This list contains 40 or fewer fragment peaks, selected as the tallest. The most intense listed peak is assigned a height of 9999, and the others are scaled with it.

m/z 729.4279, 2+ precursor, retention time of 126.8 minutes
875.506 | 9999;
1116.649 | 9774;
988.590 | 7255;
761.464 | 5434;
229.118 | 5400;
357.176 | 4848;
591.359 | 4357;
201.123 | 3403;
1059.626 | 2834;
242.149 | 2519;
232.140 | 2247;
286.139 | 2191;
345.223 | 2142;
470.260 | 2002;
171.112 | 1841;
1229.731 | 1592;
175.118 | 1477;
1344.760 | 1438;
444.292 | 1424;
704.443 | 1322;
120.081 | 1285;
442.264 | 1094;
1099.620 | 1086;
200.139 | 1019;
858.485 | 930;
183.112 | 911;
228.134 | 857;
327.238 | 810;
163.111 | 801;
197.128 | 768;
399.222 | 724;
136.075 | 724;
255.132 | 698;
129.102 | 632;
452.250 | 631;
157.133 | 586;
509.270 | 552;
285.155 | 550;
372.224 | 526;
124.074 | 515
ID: IDIGALNGIFVLGR
Match probability: 0.99
Modified residues: none; Molecular formula: C67H112N18O18; Monoisotopic mass: 1456.8402 Da; Error: +0.7 ppm; Intensity explained: 92%; Cleavages seen: 13 of 13; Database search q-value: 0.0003; Source protein: ATP-citrate synthase (ACLY, P53396); Neutral mass: 1456.841 Da; Specificity: one end was not made by the enzyme; Stretches of unproven order: none
Peak annotations:
- 875.506: y8
- 1116.649: y11
- 988.590: y9
- 761.464: y7
- 229.118: b2
- 357.176: DIGA internal
- 591.359: y5
- 201.123: a2
- 1059.626: y10
- 242.149: IGA internal
- 232.140: y2
- 286.139: DIG internal
- 345.223: y3
- 470.260: b5
- 171.112: IG internal
- 1229.731: y12
- 175.118: y1
- 1344.760: y13
- 444.292: y4
- 704.443: y6
- 120.081: immonium F
- 442.264: a5
- 1099.620: y11-17
- 200.139: LN-28 internal
- 858.485: y8-17
- 228.134: LN internal
- 399.222: b4
- 452.250: b5-18
- 285.155: LNG internal

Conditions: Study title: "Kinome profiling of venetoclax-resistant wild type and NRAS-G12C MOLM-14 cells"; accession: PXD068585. Sample origin: Homo sapiens. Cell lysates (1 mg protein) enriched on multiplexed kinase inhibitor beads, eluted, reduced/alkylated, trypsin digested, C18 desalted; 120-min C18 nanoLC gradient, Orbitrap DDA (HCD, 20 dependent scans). Sample details: strain: MOLM-14; material: cells; genotype: NRAS G12C; extract: multiplexed kinase inhibitor bead enrichment. Cleaved with trypsin. Instrument and fragmentation method: Q Exactive HF, HCD.